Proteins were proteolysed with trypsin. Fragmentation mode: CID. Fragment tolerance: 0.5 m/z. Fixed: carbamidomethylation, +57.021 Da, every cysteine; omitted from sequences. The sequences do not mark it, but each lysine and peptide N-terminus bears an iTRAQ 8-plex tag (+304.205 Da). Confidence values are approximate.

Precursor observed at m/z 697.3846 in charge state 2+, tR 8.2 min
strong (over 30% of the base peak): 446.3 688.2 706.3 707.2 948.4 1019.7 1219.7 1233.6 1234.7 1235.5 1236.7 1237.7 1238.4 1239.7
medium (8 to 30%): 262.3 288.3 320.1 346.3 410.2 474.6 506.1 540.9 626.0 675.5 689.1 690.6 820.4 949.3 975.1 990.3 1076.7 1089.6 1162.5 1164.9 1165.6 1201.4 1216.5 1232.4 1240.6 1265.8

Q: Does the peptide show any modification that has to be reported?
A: No, none.

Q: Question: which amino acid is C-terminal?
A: Arginine, written R.

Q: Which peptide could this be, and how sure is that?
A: NSAEIEASLR
How sure: very strong
Next best: none

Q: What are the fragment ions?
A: y(2)+ or y(5)++ 288.3 | y(4)+ 446.3 | b(2)+ 506.1 | b(4)+ 706.3 | b(6)+ 948.4 | b(6)+ isotope 949.3 | b(7)+ 1019.7 | b(9)+ 1219.7

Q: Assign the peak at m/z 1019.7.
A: The identity of the m/z 1019.7 peak is b(7)+: the first 7 residues (NSAEIEA), charge 1+.